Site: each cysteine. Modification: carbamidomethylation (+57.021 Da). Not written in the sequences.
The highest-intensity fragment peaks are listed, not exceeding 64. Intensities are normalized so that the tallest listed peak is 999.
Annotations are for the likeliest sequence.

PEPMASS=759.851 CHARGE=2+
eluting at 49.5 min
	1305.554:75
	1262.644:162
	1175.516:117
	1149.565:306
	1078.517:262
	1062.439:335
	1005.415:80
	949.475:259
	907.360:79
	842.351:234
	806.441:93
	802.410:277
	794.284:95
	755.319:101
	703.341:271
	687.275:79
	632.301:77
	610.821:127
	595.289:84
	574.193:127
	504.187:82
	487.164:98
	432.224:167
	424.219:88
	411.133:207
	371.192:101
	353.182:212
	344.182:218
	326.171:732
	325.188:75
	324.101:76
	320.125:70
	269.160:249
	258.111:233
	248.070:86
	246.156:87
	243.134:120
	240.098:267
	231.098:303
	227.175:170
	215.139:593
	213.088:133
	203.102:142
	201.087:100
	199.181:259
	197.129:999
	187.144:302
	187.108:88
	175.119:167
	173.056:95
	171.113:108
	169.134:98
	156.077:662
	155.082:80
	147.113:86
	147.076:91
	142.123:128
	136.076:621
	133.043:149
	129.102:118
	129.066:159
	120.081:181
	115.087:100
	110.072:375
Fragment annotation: y1+ +H 156.08 | y2+ +I 269.16 | y3+ +Y 432.22 | y4+ +Y 595.29 | y5+ +C 755.32 | y6+ +S 842.35 | y7+ +Y 1005.42 | y8+ +G 1062.44 | y9+ +I 1175.52 | b2+ +IT 215.14 | b3+ +E 344.18 | b2-H2O+ 197.13 | b3-H2O+ 326.17 | a2+ 187.14 | internal-IG 171.11 | internal-TE-CO 203.10 | internal-TE-H2O 213.09 | internal-TE 231.10 | internal-EI 243.13 | internal-SC 248.07 | internal-CY 324.10 | internal-YSC 411.13 | internal-CYY 487.16 | immonium H 110.07 | immonium C(cam) 133.04 | immonium Y 136.08
Suggested sequence: ITEIGYSCYYIH, near certain, 99%
Calculated mass: 1517.6861 Da | Bonds covered: 10 of 11 | Peptide ends: one end was not made by the enzyme

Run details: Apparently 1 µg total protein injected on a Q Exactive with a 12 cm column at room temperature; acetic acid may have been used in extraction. enzyme=trypsin. Fragmentation used: HCD.